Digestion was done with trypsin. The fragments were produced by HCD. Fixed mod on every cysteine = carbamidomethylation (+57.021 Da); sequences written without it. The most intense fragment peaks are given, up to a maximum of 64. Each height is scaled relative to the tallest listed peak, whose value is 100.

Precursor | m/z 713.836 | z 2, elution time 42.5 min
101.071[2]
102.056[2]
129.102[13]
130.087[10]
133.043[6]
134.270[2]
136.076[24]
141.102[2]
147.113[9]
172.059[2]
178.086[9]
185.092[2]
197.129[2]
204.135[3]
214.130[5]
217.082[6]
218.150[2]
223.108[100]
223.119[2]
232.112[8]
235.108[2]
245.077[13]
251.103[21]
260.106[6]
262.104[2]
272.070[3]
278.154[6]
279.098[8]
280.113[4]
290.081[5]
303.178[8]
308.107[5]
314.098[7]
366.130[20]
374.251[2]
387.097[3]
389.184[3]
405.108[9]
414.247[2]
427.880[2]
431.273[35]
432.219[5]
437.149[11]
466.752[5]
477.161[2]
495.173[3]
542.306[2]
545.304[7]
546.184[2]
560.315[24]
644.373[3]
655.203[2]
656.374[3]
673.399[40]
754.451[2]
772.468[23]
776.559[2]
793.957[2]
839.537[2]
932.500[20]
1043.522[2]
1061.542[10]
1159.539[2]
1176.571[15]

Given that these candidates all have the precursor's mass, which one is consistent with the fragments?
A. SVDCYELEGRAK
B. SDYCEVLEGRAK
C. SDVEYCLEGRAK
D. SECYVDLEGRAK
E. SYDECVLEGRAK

The answer is SYDECVLEGRAK, option E. A count of matched b and y ions gives 6 for A, 10 for B, 6 for C, 7 for D and 15 for E.

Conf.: very strong, 99%
Interpreted peaks: 102.056: E immonium, 129.102: y1-H2O, 130.087: y1-NH3, 133.043: C(cam) immonium, 136.076: Y immonium, 147.113: y1, 214.130: internal-GR, 217.082: internal-DE-CO, 218.150: y2, 223.108: a2, 232.112: internal-CV-CO, 245.077: internal-DE, 251.103: b2, 260.106: internal-CV, 272.070: internal-EC-H2O, 279.098: internal-YD, 290.081: internal-EC, 366.130: b3, 374.251: y3, 387.097: internal-DEC-H2O, 405.108: internal-DEC, 414.247: y4-NH3, 431.273: y4, 466.752: y8(2+), 477.161: b4-H2O, 495.173: b4, 542.306: y5-H2O, 560.315: y5, 655.203: b5, 656.374: y6-NH3, 673.399: y6, 754.451: y7-H2O, 772.468: y7, 932.500: y8, 1043.522: y9-H2O, 1061.542: y9, 1159.539: y10-NH3, 1176.571: y10